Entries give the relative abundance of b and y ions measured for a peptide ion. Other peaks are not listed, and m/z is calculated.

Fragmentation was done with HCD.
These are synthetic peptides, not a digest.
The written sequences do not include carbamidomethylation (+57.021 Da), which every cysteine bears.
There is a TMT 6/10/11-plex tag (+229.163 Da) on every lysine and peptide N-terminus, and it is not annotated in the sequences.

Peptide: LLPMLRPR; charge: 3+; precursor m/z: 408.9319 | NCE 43
175.119	28	y1
271.182	4	y4++
272.172	33	y2
336.702	2	y5++
343.254	100	b1
385.229	39	y6++
428.273	2	y3
441.771	10	y7++
456.338	97	b2
477.312	2	b6++
541.357	4	y4
553.391	3	b3
672.397	4	y5
684.432	5	b4
769.450	14	y6
882.534	2	y7

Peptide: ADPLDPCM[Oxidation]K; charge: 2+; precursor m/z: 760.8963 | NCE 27
301.207	9	b1
376.276	4	y1
416.234	100	b2
523.311	1	y2
553.283	2	y7++
610.796	1	y8++
626.371	4	b4
741.398	83	b5
780.395	60	y4
895.422	2	y5
1105.558	18	y7
1220.585	1	y8

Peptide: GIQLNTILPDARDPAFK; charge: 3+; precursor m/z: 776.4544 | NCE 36
287.192	11	b1
376.276	32	y1
400.276	12	b2
517.303	100	y7++
523.344	8	y2
528.334	17	b3
594.381	3	y3
623.343	7	y9++
641.418	11	b4
679.885	3	y10++
691.434	45	y4
736.427	4	y11++
755.461	15	b5
761.451	7	b12++
786.951	3	y12++
806.461	6	y5
818.965	23	b13++
843.972	3	y13++
856.509	11	b6
964.544	4	y15++
969.593	12	b7
1033.599	5	y7
1082.677	9	b8
1245.679	3	y9
1294.757	8	b10

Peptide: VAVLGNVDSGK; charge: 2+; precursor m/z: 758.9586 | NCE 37
329.239	64	b1
376.276	15	y1
400.276	100	b2
433.297	19	y2
499.344	83	b3
520.329	81	y3
612.428	37	b4
635.356	30	y4
669.450	15	b5
734.425	13	y5
783.493	22	b6
848.468	12	y6
882.561	10	b7
905.489	53	y7
997.588	25	b8
1018.573	44	y8
1084.620	4	b9
1117.641	17	y9
1141.641	4	b10
1188.679	33	y10

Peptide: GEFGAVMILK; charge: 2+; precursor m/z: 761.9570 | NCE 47
287.192	26	b1
376.276	53	y1
416.234	61	b2
489.360	24	y2
563.303	23	b3
602.444	8	y3
620.324	68	b4
691.361	100	b5
733.484	8	y4
790.430	51	b6
832.553	2	y5
921.470	21	b7
960.611	2	y7
1034.554	2	b8